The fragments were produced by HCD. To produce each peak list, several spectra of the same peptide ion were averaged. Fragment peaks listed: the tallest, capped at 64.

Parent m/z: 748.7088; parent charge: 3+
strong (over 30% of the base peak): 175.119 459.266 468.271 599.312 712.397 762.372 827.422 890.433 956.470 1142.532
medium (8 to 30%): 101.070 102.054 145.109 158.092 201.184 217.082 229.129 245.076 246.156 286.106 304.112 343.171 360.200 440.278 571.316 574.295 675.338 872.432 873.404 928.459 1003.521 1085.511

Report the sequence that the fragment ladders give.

At charge 3+, a precursor m/z of 748.7088 gives a neutral mass of 2243.105 Da.

Stepping through the y ions from the C-terminus, beginning from water plus a proton (19.018):
y1 175.119: +156.101 = R
y2 246.156: +71.037 = A
y3 360.200: +114.044 = N
y4 459.266: +99.066 = V
y5 574.295: +115.029 = D
y6 675.338: +101.043 = T
y7 762.372: +87.034 = S
y8 890.433: +128.061 = Q
y9 1003.521: +113.088 = L/I
Remaining mass between the last y ion and MH+: 1240.59 = a gap that this step does not resolve

The b series is read from the N-terminus and starts from a proton (1.007):
b1 468.271: +467.264 = Y with the terminal +304.21
b2 599.312: +131.041 = M
b3 712.397: +113.085 = L/I
b4 827.422: +115.025 = D
b5 956.470: +129.048 = E
b6 1085.511: +129.041 = E
b7 1142.532: +57.021 = G

Joining the ladders at b 1142.532 and y 1003.521: 99.07 = V

The peptide assignment is [iTRAQ8plex]-YMIDEEGVIQSTDVNAR, for which the calculated mass is 2243.105 Da. The mass differences alone cannot distinguish L from I.

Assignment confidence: 99%
Fragment assignments: 101.070 imm(Q), 102.054 imm(E), 158.092 y1-NH3, 175.119 y1, 217.082 internal-TD, 229.129 y2-NH3, 245.076 internal-DE, 246.156 y2, 286.106 internal-STD-H2O, 304.112 internal-STD, 343.171 y3-NH3, 360.200 y3, 440.278 a1, 459.266 y4, 468.271 b1, 571.316 a2, 574.295 y5, 599.312 b2, 675.338 y6, 712.397 b3, 762.372 y7, 827.422 b4, 872.432 y8-H2O, 873.404 y8-NH3, 890.433 y8, 956.470 b5, 1003.521 y9, 1085.511 b6, 1142.532 b7